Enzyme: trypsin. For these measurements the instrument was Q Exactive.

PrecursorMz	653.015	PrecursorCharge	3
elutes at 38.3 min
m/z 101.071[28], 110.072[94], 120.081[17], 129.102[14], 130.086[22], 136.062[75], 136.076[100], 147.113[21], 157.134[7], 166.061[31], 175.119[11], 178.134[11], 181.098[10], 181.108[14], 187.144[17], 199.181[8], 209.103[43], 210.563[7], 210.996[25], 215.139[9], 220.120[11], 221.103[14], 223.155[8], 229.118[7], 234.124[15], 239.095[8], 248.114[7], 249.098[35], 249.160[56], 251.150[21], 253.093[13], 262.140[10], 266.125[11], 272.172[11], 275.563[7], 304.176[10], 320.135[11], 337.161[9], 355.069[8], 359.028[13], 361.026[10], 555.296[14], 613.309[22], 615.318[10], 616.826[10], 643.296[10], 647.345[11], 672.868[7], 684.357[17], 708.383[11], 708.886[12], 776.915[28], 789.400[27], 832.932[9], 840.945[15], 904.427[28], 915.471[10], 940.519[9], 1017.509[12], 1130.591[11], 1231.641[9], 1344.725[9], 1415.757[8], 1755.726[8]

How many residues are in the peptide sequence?
It has 16 residues.

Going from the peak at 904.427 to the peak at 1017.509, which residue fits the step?
Observed 113.082, residue mass 113.084, matched to leucine or isoleucine (L/I).

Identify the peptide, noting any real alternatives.
1. LYQHALTLIDSFRHDK, 0.99

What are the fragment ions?
Q immonium 101.071, H immonium 110.072, F immonium 120.081, y1-H2O 129.102, y1-NH3 130.086, Y immonium 136.076, y1 147.113, int HA-CO 181.108, int LT-CO 187.144, int HA 209.103, int LT 215.139, int ID 229.118, a2 249.160, int HD 253.093, y2 262.140, int QH 266.125, int FR 304.176, int QHA 337.161, y4 555.296, b5 613.309, y15+++ 615.318, y11++ 672.868, y5-H2O 684.357, y12++ 708.383, y12++ M+1 708.886, y13++ 776.915, y6 789.400, y14++ 840.945, y7 904.427, b8 940.519, y8 1017.509, y9 1130.591, y10 1231.641, y11 1344.725, y12 1415.757